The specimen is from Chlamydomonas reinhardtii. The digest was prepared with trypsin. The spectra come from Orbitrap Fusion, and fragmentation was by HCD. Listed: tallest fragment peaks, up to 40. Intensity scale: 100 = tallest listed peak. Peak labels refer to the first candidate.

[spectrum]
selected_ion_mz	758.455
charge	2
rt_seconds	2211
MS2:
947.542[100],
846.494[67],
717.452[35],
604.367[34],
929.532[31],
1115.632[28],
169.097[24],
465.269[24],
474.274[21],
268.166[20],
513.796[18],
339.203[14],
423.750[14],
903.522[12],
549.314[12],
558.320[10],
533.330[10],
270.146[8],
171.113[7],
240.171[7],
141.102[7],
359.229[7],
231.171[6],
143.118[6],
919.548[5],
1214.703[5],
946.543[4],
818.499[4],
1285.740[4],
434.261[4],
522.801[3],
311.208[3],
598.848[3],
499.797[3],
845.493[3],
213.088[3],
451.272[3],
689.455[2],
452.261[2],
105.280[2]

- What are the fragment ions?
  y2 = 231.171; b2 = 434.261; b3 = 533.330; b4 = 604.367; b5 = 717.452; b6 = 846.494; b7 = 947.542; b9 = 1115.632; b10 = 1214.703; b11 = 1285.740; b7-H2O = 929.532; a5 = 689.455; a6 = 818.499; a7 = 919.548; PA-CO internal = 141.102; VA-CO internal = 143.118; PA internal = 169.097; VA internal = 171.113; PAV internal = 268.166; TPA internal = 270.146; PAVA internal = 339.203

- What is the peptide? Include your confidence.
  (tmt)-GFVALETPAVAVL
Match probability: 0.99
Alternatives: none found

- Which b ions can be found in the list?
  b2, b3, b4, b5, b6, b7, b9, b10 and b11.